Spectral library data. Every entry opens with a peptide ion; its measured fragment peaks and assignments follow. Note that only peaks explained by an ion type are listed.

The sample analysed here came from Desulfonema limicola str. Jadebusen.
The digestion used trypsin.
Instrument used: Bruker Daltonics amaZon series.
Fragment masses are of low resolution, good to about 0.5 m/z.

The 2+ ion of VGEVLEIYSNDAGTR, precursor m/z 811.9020
333.20:0.12 [y3]
498.81:0.02 [y9^2+]
519.41:0.07 [y5]
599.41:0.04 [a6]
627.40:0.15 [b6]
633.42:0.20 [y6]
702.41:0.03 [y7-H2O]
720.44:0.35 [y7]
740.53:0.24 [b7]
802.99:1.00 [prec-H2O^2+]
865.61:0.03 [y8-H2O]
866.47:0.04 [y8-NH3]
883.53:0.64 [y8]
903.53:0.19 [b8]
990.52:0.07 [b9]
991.47:0.02 [b9 isotope]
996.60:0.07 [y9]
1220.62:0.02 [y11-H2O]
1290.84:0.08 [b12]
1291.90:0.05 [b12 isotope]
Confidence in the match: very strong

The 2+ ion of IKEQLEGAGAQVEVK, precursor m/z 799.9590
246.21:0.17 [y2]
353.22:0.10 [b3-H2O]
357.31:0.15 [y3-H2O]
371.23:0.11 [b3]
375.41:0.07 [y3]
456.41:0.05 [y4-H2O]
474.41:0.08 [y4]
595.41:0.14 [b5-NH3]
602.46:0.05 [y5]
612.65:0.21 [b5]
656.40:0.05 [y6-NH3]
673.51:0.06 [y6]
723.25:0.04 [b6-H2O]
724.52:0.10 [b6-NH3]
727.31:0.21 [b14^2+]
730.60:0.43 [y7]
741.52:0.51 [b6]
743.89:0.08 [y14^2+]
781.60:0.16 [b7-NH3]
783.52:0.07 [y8-H2O]
851.71:0.04 [b8-H2O]
852.61:0.04 [b8-NH3]
858.64:1.00 [y9]
869.57:0.24 [b8]
987.60:0.38 [y10]
997.59:0.23 [b10]
1100.71:0.06 [y11]
1125.60:0.11 [b11]
1339.81:0.06 [y13-H2O]
1353.86:0.36 [b13]
1357.88:0.28 [y13]
1452.71:0.12 [b14]
Confidence in the match: very strong

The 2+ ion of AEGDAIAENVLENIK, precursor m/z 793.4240
357.24:0.32 [y3-NH3]
503.36:0.63 [y4]
539.30:0.42 [b6-H2O]
557.37:0.40 [b6]
693.86:0.92 [y13^2+]
715.48:1.00 [y6]
757.53:0.66 [b8]
829.68:0.74 [y7]
958.67:0.53 [y8]
1029.83:0.63 [y9]
1083.67:0.69 [b11]
1142.80:0.30 [y10]
1212.72:0.23 [b12]
1326.61:0.62 [b13]
1439.72:0.40 [b14]
Confidence in the match: very strong

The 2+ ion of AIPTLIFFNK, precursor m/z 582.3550
157.13:0.02 [a2]
490.36:1.00 [y8^2+]
496.41:0.01 [b5]
555.49:0.04 [y4]
609.49:0.04 [b6]
610.53:0.02 [b6 isotope]
668.53:0.02 [y5]
756.54:0.02 [b7]
979.70:0.12 [y8]
Confidence in the match: very strong

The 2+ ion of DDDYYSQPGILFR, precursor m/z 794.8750
322.21:0.20 [y2]
346.37:0.21 [b3]
435.36:0.61 [y3]
509.21:0.15 [b4]
622.41:0.20 [y10^2+]
654.20:0.10 [b5-H2O]
672.22:0.16 [b5]
702.55:0.90 [y6]
786.05:0.72 [prec-H2O^2+]
830.61:0.14 [y7]
869.37:0.18 [b7-H2O]
887.41:1.00 [b7]
917.60:0.19 [y8]
1154.70:0.14 [b10]
1155.63:0.12 [b10 isotope]
Confidence in the match: very strong